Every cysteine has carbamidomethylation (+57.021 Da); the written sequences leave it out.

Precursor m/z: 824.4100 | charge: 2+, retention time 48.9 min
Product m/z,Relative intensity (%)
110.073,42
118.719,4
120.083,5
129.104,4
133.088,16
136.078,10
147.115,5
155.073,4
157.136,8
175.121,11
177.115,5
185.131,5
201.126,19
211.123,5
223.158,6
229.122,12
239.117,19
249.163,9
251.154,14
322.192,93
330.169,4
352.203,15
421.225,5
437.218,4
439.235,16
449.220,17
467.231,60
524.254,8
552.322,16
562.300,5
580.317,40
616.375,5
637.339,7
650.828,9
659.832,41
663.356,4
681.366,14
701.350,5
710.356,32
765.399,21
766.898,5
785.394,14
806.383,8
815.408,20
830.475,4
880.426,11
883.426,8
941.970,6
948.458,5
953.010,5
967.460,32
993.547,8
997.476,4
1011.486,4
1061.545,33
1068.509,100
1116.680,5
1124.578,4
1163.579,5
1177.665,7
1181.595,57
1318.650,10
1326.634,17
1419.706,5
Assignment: DITHLTSDQLSDFR
Match confidence: 0.90
Chemical formula: C70H110N20O26
Calculated monoisotopic mass: 1646.7900 Da
Share of listed intensity explained: 82%
Bond coverage: 13 of 13
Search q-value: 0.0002
Source protein: ABC transporter ATP-binding protein (CKN69_11400, A0A2R8A104)
Taxon: Carnobacterium divergens
Measured neutral mass: 1646.805 Da
Order taken from the database: none
Annotation:
- immonium H, 110.07
- immonium F, 120.08
- y1, 175.12
- a2, 201.13
- int. TH-CO, 211.12
- int. HL-CO, 223.16
- b2, 229.12
- int. TH, 239.12
- int. HL, 251.15
- y2, 322.19
- b3, 330.17
- int. ITH, 352.20
- y3, 437.22
- a4, 439.24
- b4-H2O, 449.22
- b4, 467.23
- y4, 524.25
- a5, 552.32
- b5-H2O, 562.30
- b5, 580.32
- y5, 637.34
- y11-H2O^2, 650.83
- y11^2, 659.83
- b6-H2O, 663.36
- b6, 681.37
- y12-H2O^2, 701.35
- y12^2, 710.36
- y6, 765.40
- y13^2, 766.90
- p-H2O^2, 815.41
- y7, 880.43
- b8, 883.43
- y8, 967.46
- b9, 1011.49
- y9, 1068.51
- b10, 1124.58
- y10-H2O, 1163.58
- y10, 1181.60
- y11, 1318.65
- b12, 1326.63
- y12, 1419.71

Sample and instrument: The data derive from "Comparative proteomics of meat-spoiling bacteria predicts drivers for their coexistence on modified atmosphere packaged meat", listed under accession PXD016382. The sample: material: bacterial cells; medium: meat simulation medium; time: exponential growth phase. The digesting enzyme was trypsin. Acquisition details: instrument Q Exactive HF-X, fragmentation HCD.